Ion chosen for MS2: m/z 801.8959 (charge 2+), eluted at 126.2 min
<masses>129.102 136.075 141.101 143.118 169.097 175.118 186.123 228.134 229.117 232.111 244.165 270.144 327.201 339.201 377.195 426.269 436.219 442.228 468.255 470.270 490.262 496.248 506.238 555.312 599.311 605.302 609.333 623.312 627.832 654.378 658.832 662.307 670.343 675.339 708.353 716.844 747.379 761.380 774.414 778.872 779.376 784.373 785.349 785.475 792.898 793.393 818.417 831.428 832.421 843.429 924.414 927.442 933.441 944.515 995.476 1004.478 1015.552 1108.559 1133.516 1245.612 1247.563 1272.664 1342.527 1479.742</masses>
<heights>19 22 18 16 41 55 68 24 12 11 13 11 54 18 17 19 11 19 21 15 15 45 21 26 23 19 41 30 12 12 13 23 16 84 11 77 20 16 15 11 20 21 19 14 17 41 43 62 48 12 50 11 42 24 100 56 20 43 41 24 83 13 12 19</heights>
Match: GLK(cam)NEADAAAVEAMR
Estimated confidence: 0.50
Not ruled out: (cam)-GLKNEADAAAVEAMR (0.25); anything else (0.25)
Localization is not certain.
Fragment annotation for the first candidate:
143.118 → a2
175.118 → y1
339.201 → b3-NH3
377.195 → y3
470.270 → b4
506.238 → y4
599.311 → b5
605.302 → y5
670.343 → b6
716.844 → y13^2+
747.379 → y7
792.898 → parent-H2O^2+
818.417 → y8
927.442 → b9
933.441 → y9
1004.478 → y10
1133.516 → y11
1247.563 → y12

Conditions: Recorded for this sample: organism: Synechococcus; treatment: cyanophage infection. Proteins were digested with trypsin. Fragmentation: HCD; instrument: Q Exactive.